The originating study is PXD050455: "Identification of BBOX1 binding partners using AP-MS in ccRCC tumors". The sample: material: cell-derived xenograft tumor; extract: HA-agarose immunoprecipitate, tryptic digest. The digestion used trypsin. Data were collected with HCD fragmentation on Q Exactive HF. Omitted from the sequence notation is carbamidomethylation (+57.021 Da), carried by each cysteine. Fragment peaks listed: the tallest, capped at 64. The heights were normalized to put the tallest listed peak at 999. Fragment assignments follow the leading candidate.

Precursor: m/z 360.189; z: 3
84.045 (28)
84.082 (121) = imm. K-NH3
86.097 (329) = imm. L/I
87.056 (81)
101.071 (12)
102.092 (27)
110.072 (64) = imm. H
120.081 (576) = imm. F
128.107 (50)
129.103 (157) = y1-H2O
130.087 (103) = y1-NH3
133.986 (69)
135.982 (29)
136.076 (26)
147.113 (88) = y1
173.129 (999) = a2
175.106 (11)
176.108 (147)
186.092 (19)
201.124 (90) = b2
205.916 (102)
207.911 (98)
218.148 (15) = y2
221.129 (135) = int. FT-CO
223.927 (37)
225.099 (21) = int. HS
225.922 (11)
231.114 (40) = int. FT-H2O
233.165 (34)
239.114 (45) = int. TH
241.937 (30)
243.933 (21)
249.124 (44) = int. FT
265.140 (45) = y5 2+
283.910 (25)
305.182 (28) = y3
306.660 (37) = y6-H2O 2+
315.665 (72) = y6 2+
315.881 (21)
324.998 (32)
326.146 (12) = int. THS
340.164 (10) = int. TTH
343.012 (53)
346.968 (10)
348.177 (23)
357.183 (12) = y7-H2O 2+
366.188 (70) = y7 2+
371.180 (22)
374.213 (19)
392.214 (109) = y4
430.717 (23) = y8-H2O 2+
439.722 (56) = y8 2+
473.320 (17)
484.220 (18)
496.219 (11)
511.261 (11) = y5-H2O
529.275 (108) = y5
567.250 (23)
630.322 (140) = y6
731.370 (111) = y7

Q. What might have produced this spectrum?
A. SLFTTHSSAK
Confidence: very high
Alternative assignments: n/a

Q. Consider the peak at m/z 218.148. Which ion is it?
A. m/z 218.148: y2, the last 2 residues (AK), charge 1+.

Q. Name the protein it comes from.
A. Replication termination factor 2 (RTF2, Q9BY42), residues 280 to 289.

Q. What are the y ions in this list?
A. y1, y2, y3, y4, y5, y6, y7 and y8.